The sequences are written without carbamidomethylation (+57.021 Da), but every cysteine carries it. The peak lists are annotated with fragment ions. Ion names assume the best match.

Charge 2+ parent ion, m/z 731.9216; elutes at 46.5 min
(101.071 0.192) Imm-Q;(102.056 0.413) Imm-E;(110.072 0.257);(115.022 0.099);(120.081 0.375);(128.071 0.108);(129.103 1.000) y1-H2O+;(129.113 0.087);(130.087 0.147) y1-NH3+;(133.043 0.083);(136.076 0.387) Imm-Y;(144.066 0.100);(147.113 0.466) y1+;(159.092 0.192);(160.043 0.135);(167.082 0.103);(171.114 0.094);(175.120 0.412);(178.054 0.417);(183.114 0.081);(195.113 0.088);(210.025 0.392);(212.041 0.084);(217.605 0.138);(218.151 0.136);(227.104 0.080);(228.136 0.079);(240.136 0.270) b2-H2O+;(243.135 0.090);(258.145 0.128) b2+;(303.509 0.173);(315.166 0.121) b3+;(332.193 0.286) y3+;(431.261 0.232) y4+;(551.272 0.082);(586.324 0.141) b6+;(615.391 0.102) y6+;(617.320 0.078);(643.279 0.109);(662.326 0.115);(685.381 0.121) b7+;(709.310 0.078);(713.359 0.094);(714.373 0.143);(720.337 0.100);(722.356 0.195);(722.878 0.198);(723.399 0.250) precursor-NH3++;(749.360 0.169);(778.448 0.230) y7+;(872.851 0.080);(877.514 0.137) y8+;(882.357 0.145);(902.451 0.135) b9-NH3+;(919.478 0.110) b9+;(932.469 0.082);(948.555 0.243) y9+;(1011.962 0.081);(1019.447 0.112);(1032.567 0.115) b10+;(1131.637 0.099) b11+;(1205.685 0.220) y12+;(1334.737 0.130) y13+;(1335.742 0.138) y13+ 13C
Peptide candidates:
  KEGSLAVYAIVGQK	very high
Formula: C66H111N17O20; Calculated monoisotopic mass: 1461.8191 Da; Bond coverage: 11 of 13; Protein: Coproheme decarboxylase (chdC, A0ABT6TBU5); Measured neutral mass: 1461.829 Da

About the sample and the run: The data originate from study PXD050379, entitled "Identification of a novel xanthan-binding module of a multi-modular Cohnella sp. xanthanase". Organism of origin: Cohnella sp. Conditions of this sample: strain: 56 VKM B-36720; genome: JAZDQE000000000; material: culture supernatant (secretome); extract: in-gel tryptic digest. The proteins underwent trypsin digestion. Note that the data were acquired on Q Exactive HF with HCD fragmentation.